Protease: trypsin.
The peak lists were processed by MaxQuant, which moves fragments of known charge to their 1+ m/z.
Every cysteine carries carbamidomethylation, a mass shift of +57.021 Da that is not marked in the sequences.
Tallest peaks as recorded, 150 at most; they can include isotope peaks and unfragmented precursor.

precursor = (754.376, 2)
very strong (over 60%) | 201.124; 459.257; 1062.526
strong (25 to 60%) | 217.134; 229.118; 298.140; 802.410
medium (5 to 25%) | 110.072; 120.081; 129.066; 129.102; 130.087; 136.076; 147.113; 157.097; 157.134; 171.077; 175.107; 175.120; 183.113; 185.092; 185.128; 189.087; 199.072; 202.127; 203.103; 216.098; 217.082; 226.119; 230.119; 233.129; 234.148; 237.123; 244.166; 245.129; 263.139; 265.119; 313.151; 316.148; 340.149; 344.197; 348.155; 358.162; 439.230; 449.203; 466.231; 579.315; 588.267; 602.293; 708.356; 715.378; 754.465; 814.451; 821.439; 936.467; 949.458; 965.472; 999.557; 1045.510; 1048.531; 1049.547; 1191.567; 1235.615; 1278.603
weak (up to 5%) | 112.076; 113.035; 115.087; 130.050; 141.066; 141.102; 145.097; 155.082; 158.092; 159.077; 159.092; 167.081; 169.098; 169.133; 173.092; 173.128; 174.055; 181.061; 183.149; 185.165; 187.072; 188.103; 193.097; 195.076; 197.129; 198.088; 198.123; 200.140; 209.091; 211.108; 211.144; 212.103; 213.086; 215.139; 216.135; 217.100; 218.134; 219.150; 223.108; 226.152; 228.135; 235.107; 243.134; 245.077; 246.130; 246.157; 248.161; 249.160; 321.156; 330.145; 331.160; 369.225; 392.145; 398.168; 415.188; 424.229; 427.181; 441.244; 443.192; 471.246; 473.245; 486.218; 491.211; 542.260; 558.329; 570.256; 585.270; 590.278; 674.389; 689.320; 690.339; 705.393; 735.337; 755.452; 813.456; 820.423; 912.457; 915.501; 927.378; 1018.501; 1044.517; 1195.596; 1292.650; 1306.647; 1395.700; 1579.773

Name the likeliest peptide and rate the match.
TNPFVEDFVPQSK
Confidence: 99%

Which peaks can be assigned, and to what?
120.081,immonium F
129.102,y1-H2O
130.087,y1-NH3
147.113,y1
188.103,a2
198.088,b2-H2O
199.072,b2-NH3
216.098,b2
216.135,y2-H2O
217.100,b2 isotope
234.148,y2
313.151,b3
344.197,y3-H2O
392.145,internal EDF
441.244,y4-H2O
443.192,b4-NH3
459.257,y4
466.231,y8-H2O++
491.211,internal FVED
542.260,b5-NH3
558.329,y5
588.267,internal PFVED
705.393,y6
735.337,internal PFVEDF
802.410,y7-H2O
820.423,y7
949.458,y8
1048.531,y9
1195.596,y10
1292.650,y11

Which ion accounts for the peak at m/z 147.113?
The peak at m/z 147.113 is assigned to y1, which represents the last residue (K), charge 1+.